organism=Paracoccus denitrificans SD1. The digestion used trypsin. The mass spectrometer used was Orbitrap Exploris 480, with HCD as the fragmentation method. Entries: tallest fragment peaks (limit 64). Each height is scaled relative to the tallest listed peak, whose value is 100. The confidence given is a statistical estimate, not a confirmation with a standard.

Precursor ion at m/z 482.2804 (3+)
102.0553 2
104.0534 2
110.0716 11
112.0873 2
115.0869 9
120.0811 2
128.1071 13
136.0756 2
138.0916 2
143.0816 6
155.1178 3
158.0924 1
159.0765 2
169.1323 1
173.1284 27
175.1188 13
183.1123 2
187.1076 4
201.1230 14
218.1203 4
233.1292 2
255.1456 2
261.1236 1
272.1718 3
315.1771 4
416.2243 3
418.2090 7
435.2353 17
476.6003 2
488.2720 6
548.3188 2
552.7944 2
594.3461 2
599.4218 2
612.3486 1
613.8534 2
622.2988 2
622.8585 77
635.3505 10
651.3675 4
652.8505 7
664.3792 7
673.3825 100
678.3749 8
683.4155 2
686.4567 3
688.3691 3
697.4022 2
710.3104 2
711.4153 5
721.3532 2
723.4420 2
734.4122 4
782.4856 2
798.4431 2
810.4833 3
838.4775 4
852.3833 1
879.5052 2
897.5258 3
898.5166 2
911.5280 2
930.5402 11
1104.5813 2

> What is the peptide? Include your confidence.
1. VTGTRPVVSLPYR [0.99]

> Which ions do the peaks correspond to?
112.0873 imm. R-NH3
136.0756 imm. Y
158.0924 y1-NH3
159.0765 int TG
173.1284 a2
175.1188 y1
183.1123 b2-H2O
187.1076 int VS
201.1230 b2
218.1203 y3^2+
233.1292 int PY-CO
261.1236 int PY
315.1771 int GTR
416.2243 int TGTR
418.2090 y3-NH3
435.2353 y3
476.6003 p-NH3^3+
548.3188 y4
594.3461 y10^2+
612.3486 b6
613.8534 y11-H2O^2+
622.8585 y11^2+
635.3505 y5
664.3792 y12-H2O^2+
673.3825 y12^2+
683.4155 a7
711.4153 b7
734.4122 y6
782.4856 a8
810.4833 b8
879.5052 b9-H2O
930.5402 y8

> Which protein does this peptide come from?
Lipopolysaccharide biosynthesis (Pden_0846, A1B0B4), residues 425 to 437.

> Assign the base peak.
The peak at m/z 673.3825 is y12^2+: the last 12 residues (TGTRPVVSLPYR), charge 2+.